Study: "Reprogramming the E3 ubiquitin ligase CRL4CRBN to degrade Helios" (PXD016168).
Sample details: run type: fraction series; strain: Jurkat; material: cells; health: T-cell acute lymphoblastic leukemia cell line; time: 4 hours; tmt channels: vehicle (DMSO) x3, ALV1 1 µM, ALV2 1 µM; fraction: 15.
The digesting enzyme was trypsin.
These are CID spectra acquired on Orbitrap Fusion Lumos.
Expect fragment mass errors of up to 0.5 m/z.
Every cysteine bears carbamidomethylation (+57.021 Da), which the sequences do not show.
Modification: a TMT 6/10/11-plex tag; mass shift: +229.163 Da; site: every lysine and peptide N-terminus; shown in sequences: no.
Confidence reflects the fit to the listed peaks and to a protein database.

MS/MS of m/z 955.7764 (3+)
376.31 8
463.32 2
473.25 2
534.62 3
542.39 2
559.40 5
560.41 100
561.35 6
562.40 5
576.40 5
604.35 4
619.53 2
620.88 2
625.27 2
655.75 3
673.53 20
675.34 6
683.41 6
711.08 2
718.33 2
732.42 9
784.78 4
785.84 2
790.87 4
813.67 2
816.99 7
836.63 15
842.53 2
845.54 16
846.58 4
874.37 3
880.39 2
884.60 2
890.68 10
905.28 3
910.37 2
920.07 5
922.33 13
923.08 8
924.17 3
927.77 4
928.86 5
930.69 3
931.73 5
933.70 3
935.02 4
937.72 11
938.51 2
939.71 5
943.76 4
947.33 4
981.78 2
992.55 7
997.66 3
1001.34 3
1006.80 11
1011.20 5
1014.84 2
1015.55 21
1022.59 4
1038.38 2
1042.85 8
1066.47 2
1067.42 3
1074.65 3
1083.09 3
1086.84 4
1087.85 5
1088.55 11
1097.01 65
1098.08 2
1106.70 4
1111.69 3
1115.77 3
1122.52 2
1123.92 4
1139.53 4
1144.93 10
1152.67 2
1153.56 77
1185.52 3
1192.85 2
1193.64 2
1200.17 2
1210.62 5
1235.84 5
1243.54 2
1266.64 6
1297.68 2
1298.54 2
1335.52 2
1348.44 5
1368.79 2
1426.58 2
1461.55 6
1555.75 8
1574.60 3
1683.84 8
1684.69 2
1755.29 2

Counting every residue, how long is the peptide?
20 residues.

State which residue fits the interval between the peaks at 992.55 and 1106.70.
Gap 114.15: asparagine (N), residue mass 114.04.

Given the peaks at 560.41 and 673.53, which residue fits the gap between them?
Between the peaks lies a gap of 113.12, matching leucine or isoleucine (L/I), for which the residue mass is 113.08.

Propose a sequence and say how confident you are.
M[Oxidation]ANGLIM[Oxidation]NCCEQCGEYLPSK [near certain]

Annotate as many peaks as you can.
y1	376.31
y2	463.32
y3	560.41
y4	673.53
y5	836.63
y7	1022.59
y13++	937.72
y17++	1152.67
b5	732.42
b6	845.54
b7	992.55
b8	1106.70
b9	1266.64
b10	1426.58
b11	1555.75
b12	1683.84
b12++	842.53
b13++	922.33
b15++	1015.55
b16++	1097.01
b17++	1153.56
y3-H2O	542.39
b15-H2O++	1006.80
b17-H2O++ or b17-NH3++	1144.93
y3 iso1	561.35
b6 iso1	846.58
b12 iso1	1684.69

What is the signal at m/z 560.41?
m/z 560.41 is y3: the last 3 residues (PSK), charge 1+.

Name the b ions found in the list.
b5, b6, b7, b8, b9, b10, b11, b12, b13, b15, b16 and b17.

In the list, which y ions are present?
y1, y2, y3, y4, y5, y7, y13 and y17.